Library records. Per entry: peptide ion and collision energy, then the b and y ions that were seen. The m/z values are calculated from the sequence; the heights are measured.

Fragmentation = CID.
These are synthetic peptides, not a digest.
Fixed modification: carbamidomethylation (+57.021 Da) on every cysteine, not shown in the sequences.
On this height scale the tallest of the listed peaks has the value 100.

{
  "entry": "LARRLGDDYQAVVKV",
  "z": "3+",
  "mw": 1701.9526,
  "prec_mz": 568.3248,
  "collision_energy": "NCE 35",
  "mz_values": [171.118, 173.128, 185.128, 222.663, 246.181, 249.169, 258.181, 322.211, 334.222, 341.230, 345.250, 391.735, 403.742, 444.318, 449.249, 461.256, 497.331, 515.355, 530.780, 547.280, 594.810, 603.822, 610.415, 630.328, 643.414, 679.862, 681.872, 729.397, 782.463, 793.444, 795.442, 806.477, 897.490, 921.504, 1036.531, 1060.553, 1093.552, 1206.636, 1358.718],
  "intensity_values": [1, 1, 1, 1, 5, 1, 1, 1, 1, 1, 2, 9, 1, 1, 19, 1, 1, 1, 2, 1, 3, 1, 1, 11, 1, 35, 1, 100, 1, 13, 1, 4, 3, 2, 1, 1, 1, 1, 1],
  "ion": ["b3++", "y3++", "b2", "y4++", "y2", "b4++", "y5++", "y6++", "b6++", "b3", "y3", "b7++", "y7++", "y4", "b8++", "y8++", "b4", "y5", "b9++", "y10++", "b10++", "y11++", "b5", "b11++", "y6", "b12++", "y12++", "b13++", "b7", "b14++", "y14++", "y7", "b8", "y8", "y9", "b9", "y10", "y11", "b12"]
}

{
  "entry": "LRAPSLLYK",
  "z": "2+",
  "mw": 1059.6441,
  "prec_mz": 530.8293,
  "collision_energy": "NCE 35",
  "mz_values": [263.161, 270.192, 310.176, 319.703, 341.230, 376.245, 423.260, 438.282, 457.777, 474.287, 525.314, 536.344, 623.376, 638.398, 720.429, 751.482, 791.466, 914.546, 947.567],
  "intensity_values": [1, 5, 36, 1, 4, 6, 8, 1, 3, 2, 2, 1, 1, 24, 5, 100, 12, 47, 1],
  "ion": ["b5++", "b2", "y2", "b6++", "b3", "b7++", "y3", "b4", "b8++", "y8++", "b5", "y4", "y5", "b6", "y6", "b7", "y7", "b8", "y8"]
}

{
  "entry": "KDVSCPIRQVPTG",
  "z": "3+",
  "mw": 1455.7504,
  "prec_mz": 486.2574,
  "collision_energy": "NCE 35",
  "mz_values": [172.102, 177.087, 244.129, 274.140, 295.634, 329.188, 343.198, 344.160, 373.208, 385.730, 400.702, 430.230, 434.256, 501.267, 514.271, 542.782, 557.787, 590.260, 592.316, 607.322, 640.843, 687.313, 691.366, 800.397, 867.505, 1084.557, 1114.567],
  "intensity_values": [1, 1, 1, 12, 1, 1, 1, 1, 1, 1, 1, 1, 3, 1, 1, 2, 1, 1, 100, 1, 7, 1, 11, 1, 1, 1, 1],
  "ion": ["b3++", "y2", "b2", "y3", "b5++", "y6++", "b3", "b6++", "y4", "y7++", "b7++", "b4", "y8++", "y5", "y9++", "b9++", "y10++", "b5", "b10++", "y11++", "b11++", "b6", "b12++", "b7", "y8", "b9", "y10"]
}

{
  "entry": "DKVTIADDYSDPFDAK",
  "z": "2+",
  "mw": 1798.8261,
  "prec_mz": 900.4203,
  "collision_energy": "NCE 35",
  "mz_values": [333.177, 343.198, 444.245, 480.245, 511.245, 529.227, 557.329, 577.298, 612.275, 622.259, 628.366, 692.325, 729.325, 743.393, 779.357, 791.849, 842.907, 858.420, 942.420, 1021.484, 1057.447, 1108.516, 1172.474, 1223.543, 1243.511, 1320.595, 1356.595, 1457.643, 1467.664, 1556.712, 1582.691, 1653.728],
  "intensity_values": [3, 7, 4, 1, 1, 3, 16, 100, 1, 1, 9, 8, 1, 15, 13, 1, 20, 16, 22, 8, 22, 7, 34, 97, 74, 1, 20, 33, 3, 10, 23, 4],
  "ion": ["y3", "b3", "b4", "y4", "b9++", "y9++", "b5", "y5", "b11++", "y11++", "b6", "y6", "y13++", "b7", "y7", "b14++", "y15++", "b8", "y8", "b9", "y9", "b10", "y10", "b11", "y11", "b12", "y12", "y13", "b13", "y14", "b14", "b15"]
}

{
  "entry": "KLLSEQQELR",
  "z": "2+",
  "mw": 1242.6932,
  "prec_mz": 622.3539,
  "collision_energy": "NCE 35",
  "mz_values": [175.119, 242.186, 286.176, 288.203, 337.185, 350.205, 355.270, 401.706, 414.235, 417.246, 442.302, 445.222, 478.756, 501.764, 535.298, 545.304, 558.306, 571.345, 673.363, 699.404, 802.405, 827.462, 889.437, 956.505, 1002.521, 1069.589, 1115.605],
  "intensity_values": [1, 6, 1, 33, 10, 1, 9, 1, 1, 6, 4, 1, 1, 4, 2, 11, 5, 10, 26, 4, 22, 3, 86, 36, 100, 9, 52],
  "ion": ["y1", "b2", "b5++", "y2", "y5++", "b6++", "b3", "y6++", "b7++", "y3", "b4", "y7++", "b8++", "y8++", "b9++", "y4", "y9++", "b5", "y5", "b6", "y6", "b7", "y7", "b8", "y8", "b9", "y9"]
}

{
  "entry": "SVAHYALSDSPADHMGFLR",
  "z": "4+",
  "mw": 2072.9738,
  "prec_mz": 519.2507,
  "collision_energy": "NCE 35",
  "mz_values": [175.119, 187.108, 198.106, 254.136, 258.145, 279.637, 288.203, 292.478, 312.170, 315.156, 316.157, 348.508, 371.698, 377.519, 380.700, 395.204, 415.214, 415.861, 435.271, 438.213, 444.872, 472.727, 473.732, 482.566, 492.293, 506.245, 516.243, 522.258, 528.237, 547.244, 558.267, 560.600, 565.774, 600.288, 606.286, 623.333, 629.965, 657.802, 662.988, 666.804, 723.346, 726.331, 742.388, 758.864, 760.392, 791.851, 820.362, 829.420, 840.396, 875.419, 944.444, 944.447, 946.456, 950.438, 1031.479, 1043.509],
  "intensity_values": [5, 9, 1, 7, 6, 1, 7, 1, 1, 4, 2, 34, 26, 14, 6, 3, 19, 4, 6, 2, 18, 24, 14, 15, 21, 11, 1, 4, 1, 1, 4, 3, 41, 5, 3, 70, 100, 37, 5, 77, 9, 5, 20, 3, 6, 1, 1, 7, 1, 2, 3, 3, 2, 1, 3, 1],
  "ion": ["y1", "b2", "b4++", "y6+++", "b3", "b5++", "y2", "y7+++", "y5++", "b6++", "y8+++", "y9+++", "b7++", "y10+++", "y6++", "b4", "b8++", "y11+++", "y3", "y7++", "y12+++", "b9++", "y8++", "y13+++", "y4", "y14+++", "b10++", "y9++", "b15+++", "b16+++", "b5", "y15+++", "y10++", "b12++", "y16+++", "y5", "y17+++", "b13++", "y18+++", "y12++", "y13++", "b14++", "b7", "y14++", "y6", "b15++", "b16++", "b8", "y15++", "y7", "y17++", "b9", "y8", "b18++", "b10", "y9"]
}

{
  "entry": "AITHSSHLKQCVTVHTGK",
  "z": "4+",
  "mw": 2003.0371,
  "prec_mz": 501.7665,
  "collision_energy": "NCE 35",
  "mz_values": [147.113, 148.085, 153.095, 181.108, 185.128, 204.134, 212.121, 221.624, 245.458, 255.637, 271.158, 283.152, 286.176, 299.153, 301.157, 305.182, 321.682, 367.683, 371.216, 386.541, 421.880, 423.235, 424.225, 424.236, 442.241, 451.232, 454.903, 469.922, 488.272, 488.586, 510.267, 515.261, 527.944, 541.309, 552.301, 567.295, 573.630, 579.308, 597.299, 607.313, 619.984, 632.317, 635.850, 642.357, 681.851, 704.380, 732.375, 734.358, 741.425, 747.896, 781.909, 791.412, 847.442, 850.438, 901.456, 910.465, 929.473, 967.007, 1029.515],
  "intensity_values": [1, 1, 1, 1, 3, 1, 1, 1, 1, 1, 1, 1, 1, 1, 1, 2, 1, 2, 1, 1, 2, 1, 8, 8, 6, 8, 8, 5, 10, 10, 1, 3, 5, 5, 2, 3, 16, 4, 2, 100, 4, 3, 4, 12, 2, 2, 1, 1, 1, 1, 3, 7, 2, 1, 1, 1, 1, 1, 1],
  "ion": ["y1", "y4+++", "y3++", "y5+++", "b2", "y2", "b4++", "y4++", "b7+++", "b5++", "y5++", "b8+++", "b3", "b6++", "y8+++", "y3", "y6++", "b7++", "y7++", "y10+++", "b11+++", "b4", "b8++", "y11+++", "y4", "y8++", "b12+++", "y12+++", "b9++", "b13+++", "b5", "y9++", "y14+++", "y5", "b10++", "b15+++", "y15+++", "y10++", "b6", "y16+++", "b17+++", "b11++", "y11++", "y6", "b12++", "y12++", "b13++", "b7", "y7", "y13++", "b14++", "y14++", "b8", "b15++", "y8", "y16++", "b17++", "y17++", "y9"]
}

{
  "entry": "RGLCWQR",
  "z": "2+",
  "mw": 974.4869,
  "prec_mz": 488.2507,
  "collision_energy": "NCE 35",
  "mz_values": [175.119, 214.130, 244.126, 303.178, 325.147, 327.214, 337.166, 381.689, 401.195, 410.200, 489.257, 649.287, 673.324, 762.372, 801.382, 819.393],
  "intensity_values": [42, 2, 1, 5, 1, 14, 10, 1, 2, 1, 1, 15, 48, 14, 100, 82],
  "ion": ["y1", "b2", "b4++", "y2", "y4++", "b3", "b5++", "y5++", "b6++", "y6++", "y3", "y4", "b5", "y5", "b6", "y6"]
}

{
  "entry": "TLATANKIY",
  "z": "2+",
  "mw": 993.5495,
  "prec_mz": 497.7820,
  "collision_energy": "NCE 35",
  "mz_values": [182.081, 215.139, 269.155, 286.176, 295.165, 350.703, 355.198, 387.224, 390.716, 407.245, 423.260, 447.258, 458.261, 537.303, 572.304, 608.340, 700.399, 709.388, 780.425, 813.483, 893.509],
  "intensity_values": [52, 36, 31, 13, 8, 4, 1, 8, 5, 24, 4, 1, 6, 14, 4, 19, 23, 30, 88, 100, 1],
  "ion": ["y1", "b2", "y4++", "b3", "y2", "b7++", "y6++", "b4", "y7++", "b8++", "y3", "y8++", "b5", "y4", "b6", "y5", "b7", "y6", "y7", "b8", "y8"]
}

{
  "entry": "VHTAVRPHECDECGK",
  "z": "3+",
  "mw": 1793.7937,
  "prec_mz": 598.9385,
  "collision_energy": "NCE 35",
  "mz_values": [204.134, 237.135, 304.621, 332.698, 338.182, 364.165, 381.224, 384.636, 409.219, 449.157, 449.754, 493.208, 508.288, 514.275, 566.213, 608.234, 644.264, 651.804, 664.389, 693.798, 716.325, 729.317, 768.265, 779.840, 796.341, 824.851, 848.370, 897.308, 898.501, 1027.543, 1034.367, 1131.419],
  "intensity_values": [1, 17, 1, 1, 2, 2, 1, 1, 1, 1, 1, 5, 1, 1, 20, 1, 3, 2, 1, 5, 2, 23, 1, 100, 1, 3, 1, 1, 1, 1, 1, 1],
  "ion": ["y2", "b2", "y5++", "b6++", "b3", "y3", "b7++", "y6++", "b4", "y7++", "b8++", "y4", "b5", "b9++", "y9++", "y5", "y10++", "b11++", "b6", "y11++", "b12++", "y12++", "y6", "y13++", "b13++", "b14++", "y14++", "y7", "b8", "b9", "y8", "y9"]
}

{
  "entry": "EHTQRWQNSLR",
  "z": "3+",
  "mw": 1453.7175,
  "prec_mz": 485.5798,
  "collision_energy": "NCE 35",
  "mz_values": [175.119, 245.143, 267.109, 288.203, 309.172, 368.156, 375.235, 402.212, 419.701, 483.731, 489.278, 540.752, 544.291, 584.268, 594.815, 617.337, 640.810, 652.316, 663.345, 803.416, 838.395, 966.454],
  "intensity_values": [4, 1, 9, 2, 1, 2, 2, 3, 4, 1, 7, 4, 30, 2, 100, 12, 3, 3, 6, 3, 1, 1],
  "ion": ["y1", "y4++", "b2", "y2", "y5++", "b3", "y3", "y6++", "b6++", "b7++", "y4", "b8++", "y8++", "b9++", "y9++", "y5", "b10++", "b5", "y10++", "y6", "b6", "b7"]
}

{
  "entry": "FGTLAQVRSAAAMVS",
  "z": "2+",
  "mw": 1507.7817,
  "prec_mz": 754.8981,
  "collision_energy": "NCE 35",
  "mz_values": [306.145, 336.159, 407.196, 419.229, 437.251, 446.239, 478.233, 480.767, 490.266, 510.269, 516.285, 549.270, 551.804, 587.322, 602.329, 618.325, 652.843, 652.853, 681.364, 702.377, 717.393, 792.403, 873.494, 891.472, 960.526, 1019.530, 1031.563, 1090.567, 1102.600, 1173.637, 1203.651, 1304.678, 1304.699],
  "intensity_values": [1, 3, 2, 1, 3, 1, 2, 2, 4, 2, 2, 1, 15, 42, 2, 5, 56, 56, 2, 100, 10, 6, 8, 4, 2, 3, 6, 3, 9, 15, 1, 5, 5],
  "ion": ["b3", "y3", "y4", "b4", "b8++", "y9++", "y5", "b9++", "b5", "y10++", "b10++", "y6", "b11++", "b12++", "y12++", "b6", "b13++", "y13++", "y14++", "b14++", "b7", "y8", "b8", "y9", "b9", "y10", "b10", "y11", "b11", "b12", "y12", "b13", "y13"]
}

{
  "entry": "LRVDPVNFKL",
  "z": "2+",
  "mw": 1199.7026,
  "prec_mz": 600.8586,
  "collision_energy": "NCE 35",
  "mz_values": [260.197, 270.192, 291.174, 340.708, 359.218, 369.261, 397.730, 407.265, 416.732, 466.266, 471.264, 484.288, 521.308, 535.311, 544.317, 581.341, 620.377, 680.409, 717.429, 794.452, 832.456, 931.525, 941.520, 1069.615, 1087.626],
  "intensity_values": [7, 3, 1, 1, 1, 1, 4, 5, 1, 1, 7, 100, 5, 5, 23, 3, 1, 23, 64, 35, 1, 2, 50, 2, 1],
  "ion": ["y2", "b2", "b5++", "b6++", "y6++", "b3", "b7++", "y3", "y7++", "y8++", "b8++", "b4", "y4", "b9++", "y9++", "b5", "y5", "b6", "y6", "b7", "y7", "y8", "b8", "b9", "y9"]
}